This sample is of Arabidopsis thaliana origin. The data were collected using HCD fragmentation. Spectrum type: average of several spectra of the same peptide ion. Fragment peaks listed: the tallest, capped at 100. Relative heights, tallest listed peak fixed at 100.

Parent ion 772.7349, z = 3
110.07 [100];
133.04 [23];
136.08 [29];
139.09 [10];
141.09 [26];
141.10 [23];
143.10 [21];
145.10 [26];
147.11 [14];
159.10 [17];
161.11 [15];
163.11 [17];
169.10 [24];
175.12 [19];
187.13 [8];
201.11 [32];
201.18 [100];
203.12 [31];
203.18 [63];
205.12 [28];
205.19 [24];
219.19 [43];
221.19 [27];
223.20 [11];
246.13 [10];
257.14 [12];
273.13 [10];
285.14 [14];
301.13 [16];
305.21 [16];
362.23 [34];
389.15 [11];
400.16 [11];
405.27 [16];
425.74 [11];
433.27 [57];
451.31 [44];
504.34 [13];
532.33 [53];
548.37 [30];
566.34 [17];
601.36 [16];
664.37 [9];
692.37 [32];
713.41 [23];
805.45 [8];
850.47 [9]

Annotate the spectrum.
451.31 y1 +K(+304.21), 566.34 y2 +D, 713.41 y3 +F, 850.47 y4 +H, 425.74 y4 2+, 362.23 b1 +(+304.21)-G, 433.27 b2 +A, 532.33 b3 +V, 692.37 b4 +C(+57.02), 805.45 b5 +L, 405.27 a2, 504.34 a3, 664.37 a4, 389.15 C(+57.02)LD internal, 400.16 HFD internal, 110.07 immonium H, 133.04 immonium C(cam), 136.08 immonium Y, 305.21 intact tag

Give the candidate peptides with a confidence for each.
(+304.21)-GAVC(+57.02)LDGSAPAYHFDK(+304.21), probability 99%

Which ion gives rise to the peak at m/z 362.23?
The peak at m/z 362.23 belongs to b1, i.e. the first residue (G), charge 1+.

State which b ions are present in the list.
b1, b2, b3, b4 and b5.

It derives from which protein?
Pectin acetylesterase 11 (PAE11, Q9FH82), residues 36 to 51 (not unique: other genes encoding it, 1).

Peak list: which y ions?
y1, y2, y3 and y4.